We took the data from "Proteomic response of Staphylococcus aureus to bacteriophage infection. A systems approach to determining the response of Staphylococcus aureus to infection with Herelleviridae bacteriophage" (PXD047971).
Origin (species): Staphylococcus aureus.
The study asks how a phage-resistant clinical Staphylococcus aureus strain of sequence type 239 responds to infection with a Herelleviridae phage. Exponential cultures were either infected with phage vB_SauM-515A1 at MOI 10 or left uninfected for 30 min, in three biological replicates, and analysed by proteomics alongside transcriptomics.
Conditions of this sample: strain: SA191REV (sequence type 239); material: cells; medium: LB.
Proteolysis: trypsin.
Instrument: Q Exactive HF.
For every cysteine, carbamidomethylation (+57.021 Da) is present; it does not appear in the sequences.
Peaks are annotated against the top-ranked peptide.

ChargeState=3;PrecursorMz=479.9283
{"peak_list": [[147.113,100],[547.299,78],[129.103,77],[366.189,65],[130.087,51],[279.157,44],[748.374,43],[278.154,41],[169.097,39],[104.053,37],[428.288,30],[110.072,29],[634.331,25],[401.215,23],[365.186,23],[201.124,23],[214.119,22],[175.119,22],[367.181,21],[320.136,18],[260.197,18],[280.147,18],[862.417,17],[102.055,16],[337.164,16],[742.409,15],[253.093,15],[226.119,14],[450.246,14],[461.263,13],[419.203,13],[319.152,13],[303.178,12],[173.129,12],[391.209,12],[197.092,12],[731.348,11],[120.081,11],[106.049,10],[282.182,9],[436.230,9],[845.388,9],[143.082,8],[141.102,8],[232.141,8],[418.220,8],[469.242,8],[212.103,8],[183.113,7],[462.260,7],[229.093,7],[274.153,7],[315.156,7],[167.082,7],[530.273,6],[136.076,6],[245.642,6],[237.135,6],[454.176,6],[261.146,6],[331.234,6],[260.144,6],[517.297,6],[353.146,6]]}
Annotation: {"y1": 147.113, "y2": 260.197, "y3": 331.234, "y4": 428.288, "b3": 337.164, "b4": 436.230, "y1-H2O": 129.103, "y1-NH3": 130.087, "b3-H2O": 319.152, "b3-NH3": 320.136, "b4-H2O": 418.220, "b4-NH3": 419.203, "PAI internal": 282.182, "imm(E)": 102.055, "imm(H)": 110.072}
Likeliest peptide: QAHVVGESTTPAIK
Probability: 90%
Monoisotopic mass: 1436.7623 Da
Matched intensity: 33%
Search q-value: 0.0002